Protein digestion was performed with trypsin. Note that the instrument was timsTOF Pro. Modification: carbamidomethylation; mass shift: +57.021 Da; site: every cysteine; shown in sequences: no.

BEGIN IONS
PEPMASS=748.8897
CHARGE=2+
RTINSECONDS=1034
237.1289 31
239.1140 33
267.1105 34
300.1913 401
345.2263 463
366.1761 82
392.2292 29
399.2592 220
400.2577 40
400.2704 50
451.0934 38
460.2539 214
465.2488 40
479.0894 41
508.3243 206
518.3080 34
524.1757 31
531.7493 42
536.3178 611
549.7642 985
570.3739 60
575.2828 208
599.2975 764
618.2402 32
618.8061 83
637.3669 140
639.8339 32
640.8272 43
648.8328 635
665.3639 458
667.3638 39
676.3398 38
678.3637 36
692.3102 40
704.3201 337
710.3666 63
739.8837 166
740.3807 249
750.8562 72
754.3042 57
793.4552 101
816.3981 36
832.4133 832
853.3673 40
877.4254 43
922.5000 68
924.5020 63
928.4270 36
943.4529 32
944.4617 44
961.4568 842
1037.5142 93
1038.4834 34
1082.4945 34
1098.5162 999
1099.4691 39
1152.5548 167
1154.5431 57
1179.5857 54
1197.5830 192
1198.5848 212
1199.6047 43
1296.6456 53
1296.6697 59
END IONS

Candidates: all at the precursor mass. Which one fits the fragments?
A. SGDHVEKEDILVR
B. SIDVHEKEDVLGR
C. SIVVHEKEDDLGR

SIVVHEKEDDLGR (C). Matching the b and y ions to the spectrum gives 0 for A, 4 for B and 20 for C.

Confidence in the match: secure
Marked peaks: 1098.5162: y9; 549.7642: y9++; 961.4568: y8; 832.4133: y7; 599.2975: y10++; 648.8328: y11++; 536.3178: b5; 345.2263: y3; 665.3639: b6; 300.1913: b3; 704.3201: y6; 740.3807: precursor-NH3++; 399.2592: b4; 460.2539: y4; 1198.5848: y10 13C; 575.2828: y5; 508.3243: a5; 1197.5830: y10; 1152.5548: b10; 739.8837: precursor-H2O++; 637.3669: a6; 793.4552: b7; 1037.5142: b9; 366.1761: internal VHE; 922.5000: b8; 1179.5857: y10-H2O; 1296.6456: y11; 465.2488: internal VVHE; 267.1105: internal HE; 518.3080: b5-H2O; 239.1140: internal HE-CO; 943.4529: y8-H2O; 639.8339: y11-H2O++